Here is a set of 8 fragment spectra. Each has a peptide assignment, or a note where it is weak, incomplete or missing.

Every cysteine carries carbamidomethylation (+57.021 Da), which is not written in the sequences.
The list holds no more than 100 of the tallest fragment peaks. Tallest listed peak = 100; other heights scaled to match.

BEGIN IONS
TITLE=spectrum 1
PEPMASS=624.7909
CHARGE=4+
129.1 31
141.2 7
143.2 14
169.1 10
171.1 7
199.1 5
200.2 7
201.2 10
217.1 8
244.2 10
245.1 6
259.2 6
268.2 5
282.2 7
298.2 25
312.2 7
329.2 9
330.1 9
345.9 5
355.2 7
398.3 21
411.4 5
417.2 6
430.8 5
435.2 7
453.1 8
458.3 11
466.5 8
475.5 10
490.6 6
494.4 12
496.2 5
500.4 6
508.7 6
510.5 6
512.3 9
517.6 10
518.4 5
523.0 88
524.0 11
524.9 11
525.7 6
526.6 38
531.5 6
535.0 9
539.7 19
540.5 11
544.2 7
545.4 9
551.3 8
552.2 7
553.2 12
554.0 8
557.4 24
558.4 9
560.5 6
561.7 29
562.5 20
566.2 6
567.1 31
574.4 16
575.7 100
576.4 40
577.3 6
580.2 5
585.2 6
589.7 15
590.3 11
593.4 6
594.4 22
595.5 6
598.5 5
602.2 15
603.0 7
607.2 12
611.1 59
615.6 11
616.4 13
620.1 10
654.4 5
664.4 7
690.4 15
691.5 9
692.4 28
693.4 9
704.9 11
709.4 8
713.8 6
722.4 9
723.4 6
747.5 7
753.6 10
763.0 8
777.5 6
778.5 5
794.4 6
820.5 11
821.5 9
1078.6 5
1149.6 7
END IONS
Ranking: not identified

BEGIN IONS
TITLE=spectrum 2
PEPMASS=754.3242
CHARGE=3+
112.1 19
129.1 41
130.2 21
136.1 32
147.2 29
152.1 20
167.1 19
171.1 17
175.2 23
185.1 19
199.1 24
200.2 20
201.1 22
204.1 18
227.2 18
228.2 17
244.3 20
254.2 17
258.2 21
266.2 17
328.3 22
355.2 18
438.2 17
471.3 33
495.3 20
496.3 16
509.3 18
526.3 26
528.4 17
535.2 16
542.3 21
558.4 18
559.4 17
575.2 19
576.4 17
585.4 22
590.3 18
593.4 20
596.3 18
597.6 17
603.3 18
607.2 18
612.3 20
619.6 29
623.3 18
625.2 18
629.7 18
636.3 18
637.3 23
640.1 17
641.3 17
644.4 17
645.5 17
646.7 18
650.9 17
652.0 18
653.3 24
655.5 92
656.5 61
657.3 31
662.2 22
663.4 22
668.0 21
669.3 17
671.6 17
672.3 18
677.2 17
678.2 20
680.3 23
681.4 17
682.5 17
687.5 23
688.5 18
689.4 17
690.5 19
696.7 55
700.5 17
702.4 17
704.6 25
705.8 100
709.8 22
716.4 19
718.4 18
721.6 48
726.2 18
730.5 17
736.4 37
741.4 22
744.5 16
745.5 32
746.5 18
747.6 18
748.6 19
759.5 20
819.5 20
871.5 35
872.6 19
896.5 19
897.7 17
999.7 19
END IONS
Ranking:
1. EGPAAS[Phospho]PAENEEGASEPSPGGIK: firm
Fragment matches: y1-H2O = 129.1, y1 = 147.2, b4 = 355.2, y5 = 471.3, b6-H3PO4 = 495.3, y6 = 558.4, b6-H2O = 575.2, y13²⁺ = 629.7, y7 = 655.5, b15-H3PO4²⁺ or b7 = 690.5, prec-H3PO4³⁺ = 721.6, prec-H2O³⁺ = 748.6, y9 = 871.5, y9 isotope = 872.6, y11 = 999.7

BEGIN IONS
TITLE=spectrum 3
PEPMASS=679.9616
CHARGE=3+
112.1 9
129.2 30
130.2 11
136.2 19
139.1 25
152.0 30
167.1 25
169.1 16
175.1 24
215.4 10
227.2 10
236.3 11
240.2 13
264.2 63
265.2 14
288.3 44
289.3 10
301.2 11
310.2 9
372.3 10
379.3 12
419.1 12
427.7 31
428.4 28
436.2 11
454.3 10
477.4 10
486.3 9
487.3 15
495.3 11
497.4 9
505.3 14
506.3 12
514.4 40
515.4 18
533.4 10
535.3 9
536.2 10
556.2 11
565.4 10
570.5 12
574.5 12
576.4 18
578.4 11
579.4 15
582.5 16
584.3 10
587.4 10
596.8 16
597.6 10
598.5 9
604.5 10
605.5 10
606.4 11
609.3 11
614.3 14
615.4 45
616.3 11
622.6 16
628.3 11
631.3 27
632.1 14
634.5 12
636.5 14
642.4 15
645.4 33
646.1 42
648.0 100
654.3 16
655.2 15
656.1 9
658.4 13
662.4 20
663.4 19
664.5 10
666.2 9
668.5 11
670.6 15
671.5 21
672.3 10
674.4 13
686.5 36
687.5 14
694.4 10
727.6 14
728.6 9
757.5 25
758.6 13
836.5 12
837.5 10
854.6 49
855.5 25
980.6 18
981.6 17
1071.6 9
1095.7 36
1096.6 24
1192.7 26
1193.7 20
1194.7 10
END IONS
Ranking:
1. GNKS[Phospho]PSPPDGS[Phospho]PAATPEIR: tentative
2. GNKSPS[Phospho]PPDGS[Phospho]PAATPEIR: speculative
3. GNKS[Phospho]PS[Phospho]PPDGSPAATPEIR: speculative
Fragment matches for the first candidate: y1 = 175.1, y2 = 288.3, y4-NH3 = 497.4, y4 = 514.4, y4 isotope = 515.4, y5 = 615.4, y5 isotope = 616.3, y12²⁺ = 646.1, y6-H2O or b13-NH3²⁺ = 668.5, y6 = 686.5, y6 isotope = 687.5, y13²⁺ = 694.4, y7 = 757.5, y7 isotope = 758.6, y8-H2O = 836.5, y8 = 854.6, y8 isotope = 855.5, y10-H3PO4 = 980.6

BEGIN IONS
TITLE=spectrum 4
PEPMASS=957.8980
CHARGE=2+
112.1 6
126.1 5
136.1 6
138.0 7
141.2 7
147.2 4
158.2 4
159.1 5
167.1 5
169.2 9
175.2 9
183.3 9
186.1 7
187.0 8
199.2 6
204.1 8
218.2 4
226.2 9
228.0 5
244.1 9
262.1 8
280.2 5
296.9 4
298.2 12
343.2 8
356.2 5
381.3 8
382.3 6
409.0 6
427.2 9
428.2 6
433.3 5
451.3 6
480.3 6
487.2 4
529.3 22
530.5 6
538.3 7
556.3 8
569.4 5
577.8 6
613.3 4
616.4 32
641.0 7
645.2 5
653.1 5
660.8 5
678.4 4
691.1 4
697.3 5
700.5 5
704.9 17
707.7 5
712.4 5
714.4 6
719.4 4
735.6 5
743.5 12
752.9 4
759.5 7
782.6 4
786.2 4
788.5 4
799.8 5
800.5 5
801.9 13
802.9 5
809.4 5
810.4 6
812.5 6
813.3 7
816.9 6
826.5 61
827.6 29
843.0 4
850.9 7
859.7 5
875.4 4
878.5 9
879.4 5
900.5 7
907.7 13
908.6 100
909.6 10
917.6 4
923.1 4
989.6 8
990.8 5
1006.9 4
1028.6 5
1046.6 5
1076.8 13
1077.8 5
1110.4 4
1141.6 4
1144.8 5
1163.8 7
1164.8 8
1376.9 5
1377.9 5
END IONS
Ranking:
1. S[Phospho]SSVGSS[Phospho]SSYPISPAVSR: speculative
2. SSS[Phospho]VGSS[Phospho]SSYPISPAVSR: speculative
3. SS[Phospho]SVGSS[Phospho]SSYPISPAVSR: speculative
4. SSS[Phospho]VGSSS[Phospho]SYPISPAVSR: speculative
Fragment matches for the first candidate: immonium Y = 136.1, y1-NH3 = 158.2, y1 = 175.2, b3-H3PO4 = 244.1, b5-H2O = 480.3, b6-H3PO4 = 487.2, y5 = 529.3, y5 isotope = 530.5, y6 = 616.4, y8 = 826.5, y8 isotope = 827.6, prec-H3PO4²⁺ = 908.6, y9 = 989.6, y9 isotope = 990.8, y10 = 1076.8, y10 isotope = 1077.8

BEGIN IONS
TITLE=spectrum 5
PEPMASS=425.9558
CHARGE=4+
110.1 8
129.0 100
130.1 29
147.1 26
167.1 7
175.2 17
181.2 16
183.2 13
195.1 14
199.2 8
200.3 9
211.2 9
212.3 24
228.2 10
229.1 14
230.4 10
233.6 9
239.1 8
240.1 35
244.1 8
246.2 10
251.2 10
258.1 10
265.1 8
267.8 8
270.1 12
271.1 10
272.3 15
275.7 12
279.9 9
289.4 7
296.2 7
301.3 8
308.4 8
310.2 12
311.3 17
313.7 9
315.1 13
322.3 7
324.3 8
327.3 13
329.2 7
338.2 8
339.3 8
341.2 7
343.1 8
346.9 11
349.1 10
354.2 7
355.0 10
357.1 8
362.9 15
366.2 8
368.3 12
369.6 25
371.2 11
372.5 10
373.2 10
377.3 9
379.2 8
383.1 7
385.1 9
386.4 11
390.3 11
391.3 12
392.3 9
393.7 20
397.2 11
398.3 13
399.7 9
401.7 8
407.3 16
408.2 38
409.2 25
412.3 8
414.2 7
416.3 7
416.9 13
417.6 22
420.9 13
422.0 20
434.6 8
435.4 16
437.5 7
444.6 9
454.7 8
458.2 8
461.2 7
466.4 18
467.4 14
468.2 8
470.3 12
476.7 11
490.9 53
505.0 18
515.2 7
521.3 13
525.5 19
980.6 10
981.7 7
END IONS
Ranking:
1. KIDTHPS[Phospho]PSHSSTVK: good
2. KIDT[Phospho]HPSPSHSSTVK: speculative
Fragment matches for the first candidate: immonium H = 110.1, y1-H2O = 129.0, y1 = 147.1, y2-H2O = 228.2, y2 = 246.2, b3 = 357.1, y7²⁺ = 373.2, b4 = 458.2, y5 = 521.3

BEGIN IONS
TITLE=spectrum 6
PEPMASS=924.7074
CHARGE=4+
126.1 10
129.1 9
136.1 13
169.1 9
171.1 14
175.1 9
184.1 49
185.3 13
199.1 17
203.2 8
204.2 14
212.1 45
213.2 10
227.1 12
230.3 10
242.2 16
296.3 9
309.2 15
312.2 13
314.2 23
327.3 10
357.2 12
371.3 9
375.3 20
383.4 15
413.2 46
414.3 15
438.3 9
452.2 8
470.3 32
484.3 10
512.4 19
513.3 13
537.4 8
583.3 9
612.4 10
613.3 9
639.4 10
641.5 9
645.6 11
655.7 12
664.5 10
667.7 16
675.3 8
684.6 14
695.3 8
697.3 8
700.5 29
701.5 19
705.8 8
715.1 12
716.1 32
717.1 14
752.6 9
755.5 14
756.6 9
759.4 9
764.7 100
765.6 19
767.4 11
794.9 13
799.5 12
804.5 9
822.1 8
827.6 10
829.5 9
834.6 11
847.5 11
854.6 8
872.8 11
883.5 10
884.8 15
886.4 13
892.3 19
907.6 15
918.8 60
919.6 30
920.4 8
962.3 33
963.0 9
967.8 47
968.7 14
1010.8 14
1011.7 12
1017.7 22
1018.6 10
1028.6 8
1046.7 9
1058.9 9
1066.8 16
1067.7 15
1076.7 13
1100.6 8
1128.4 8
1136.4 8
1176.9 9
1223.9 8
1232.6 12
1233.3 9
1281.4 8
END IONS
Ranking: no confident match

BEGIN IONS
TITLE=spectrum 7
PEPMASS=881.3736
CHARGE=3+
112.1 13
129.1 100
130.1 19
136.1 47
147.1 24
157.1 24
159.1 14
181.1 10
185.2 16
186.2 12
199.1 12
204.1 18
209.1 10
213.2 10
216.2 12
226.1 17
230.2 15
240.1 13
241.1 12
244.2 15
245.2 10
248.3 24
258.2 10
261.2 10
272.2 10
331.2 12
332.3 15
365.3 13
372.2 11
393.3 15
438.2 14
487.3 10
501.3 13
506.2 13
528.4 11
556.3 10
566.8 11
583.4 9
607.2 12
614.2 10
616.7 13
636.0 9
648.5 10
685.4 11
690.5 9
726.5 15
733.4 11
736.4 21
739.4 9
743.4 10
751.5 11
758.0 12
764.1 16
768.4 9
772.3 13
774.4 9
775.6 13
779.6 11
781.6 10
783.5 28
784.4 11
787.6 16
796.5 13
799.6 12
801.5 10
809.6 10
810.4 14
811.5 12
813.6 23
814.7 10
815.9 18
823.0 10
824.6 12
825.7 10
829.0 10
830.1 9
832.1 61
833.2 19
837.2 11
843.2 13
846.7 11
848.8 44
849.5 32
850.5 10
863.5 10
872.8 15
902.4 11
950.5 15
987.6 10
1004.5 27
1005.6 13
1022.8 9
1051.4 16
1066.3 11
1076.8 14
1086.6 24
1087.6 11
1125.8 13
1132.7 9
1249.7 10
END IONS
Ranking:
1. AIAHYEQSADYYKGEES[Phospho]NSSANK: good
Fragment matches: y1-H2O = 129.1, immonium Y = 136.1, y1 = 147.1, b2 = 185.2, y2 = 261.2, y3 = 332.3, b4 = 393.3, y5 = 506.2, b5 = 556.3, b6 = 685.4, b7-NH3 or y20³⁺ = 796.5, b14²⁺ = 799.6, b7 = 813.6, b7 isotope = 814.7, prec-H3PO4³⁺ = 848.8, y10-H3PO4 = 1004.5, y10-H3PO4 isotope = 1005.6, b10 = 1086.6, b10 isotope = 1087.6, y19²⁺ = 1125.8, b11 = 1249.7

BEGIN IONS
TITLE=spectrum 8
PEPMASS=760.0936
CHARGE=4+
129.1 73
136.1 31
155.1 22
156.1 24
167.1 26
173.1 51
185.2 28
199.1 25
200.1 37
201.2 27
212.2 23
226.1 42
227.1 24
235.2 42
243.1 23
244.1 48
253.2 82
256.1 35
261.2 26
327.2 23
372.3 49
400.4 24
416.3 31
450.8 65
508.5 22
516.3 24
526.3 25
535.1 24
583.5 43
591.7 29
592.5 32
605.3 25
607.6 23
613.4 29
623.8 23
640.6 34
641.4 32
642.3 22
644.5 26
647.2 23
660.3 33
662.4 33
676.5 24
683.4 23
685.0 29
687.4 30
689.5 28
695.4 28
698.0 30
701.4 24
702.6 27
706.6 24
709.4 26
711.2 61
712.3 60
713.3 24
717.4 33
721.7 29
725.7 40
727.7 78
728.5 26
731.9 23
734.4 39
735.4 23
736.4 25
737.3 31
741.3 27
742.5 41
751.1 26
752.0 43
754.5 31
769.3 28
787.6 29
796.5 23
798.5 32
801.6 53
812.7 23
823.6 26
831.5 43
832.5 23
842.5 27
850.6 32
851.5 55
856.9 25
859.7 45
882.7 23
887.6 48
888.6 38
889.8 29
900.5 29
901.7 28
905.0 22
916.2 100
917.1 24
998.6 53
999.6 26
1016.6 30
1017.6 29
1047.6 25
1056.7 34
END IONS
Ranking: no peptide assigned

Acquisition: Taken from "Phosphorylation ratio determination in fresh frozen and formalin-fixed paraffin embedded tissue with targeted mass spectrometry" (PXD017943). The origin of the sample is Homo sapiens. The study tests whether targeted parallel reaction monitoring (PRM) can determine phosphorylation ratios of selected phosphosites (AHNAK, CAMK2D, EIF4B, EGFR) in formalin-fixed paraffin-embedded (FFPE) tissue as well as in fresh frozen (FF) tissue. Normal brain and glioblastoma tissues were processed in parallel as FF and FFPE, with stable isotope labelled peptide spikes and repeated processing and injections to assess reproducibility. Acquired on Orbitrap Fusion Lumos. Fragment masses are of low resolution, good to about 0.5 m/z.